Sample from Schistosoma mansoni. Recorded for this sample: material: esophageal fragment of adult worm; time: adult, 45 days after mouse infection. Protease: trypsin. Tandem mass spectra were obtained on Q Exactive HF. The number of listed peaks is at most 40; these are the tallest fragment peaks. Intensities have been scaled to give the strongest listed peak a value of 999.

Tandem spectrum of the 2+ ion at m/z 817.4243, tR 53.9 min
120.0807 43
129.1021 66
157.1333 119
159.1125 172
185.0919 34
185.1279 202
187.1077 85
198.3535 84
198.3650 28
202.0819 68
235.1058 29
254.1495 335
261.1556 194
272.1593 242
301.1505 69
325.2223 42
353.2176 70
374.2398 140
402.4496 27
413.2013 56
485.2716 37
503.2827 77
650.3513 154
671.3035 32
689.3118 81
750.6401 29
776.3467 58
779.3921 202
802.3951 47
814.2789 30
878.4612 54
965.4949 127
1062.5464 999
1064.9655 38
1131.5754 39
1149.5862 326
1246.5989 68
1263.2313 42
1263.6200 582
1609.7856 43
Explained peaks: y3 +GGK at 261.16, y4 +I at 374.24, y5 +E at 503.28, y6 +F at 650.35, y7 +E at 779.39, y8 +V at 878.46, y9 +S at 965.49, y10 +P at 1062.55, y11 +S at 1149.59, y12 +N at 1263.62, b2 +LA at 185.13, b3 +S at 272.16, b5 +VN at 485.27, b11 at 1131.58, y1-H2O at 129.10, y2-NH3 at 187.11, y12-NH3 at 1246.60, b3-H2O at 254.15, b4-H2O at 353.22, a2 at 157.13, internal SP at 185.09, internal NS at 202.08, internal SVN at 301.15, internal PSVE at 413.20, internal PSVEFE at 689.31, immonium F at 120.08
Proposed peptides:
* LASVNSPSVEFEIGGK | very strong
PTMs: none
Molecular formula: C72H116N18O25
Error: -1.1 ppm
Cleavages seen: 12 of 15
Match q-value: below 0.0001
Precursor neutral mass: 1632.834 Da
Stretches of unproven order: L1-A2, G14-K16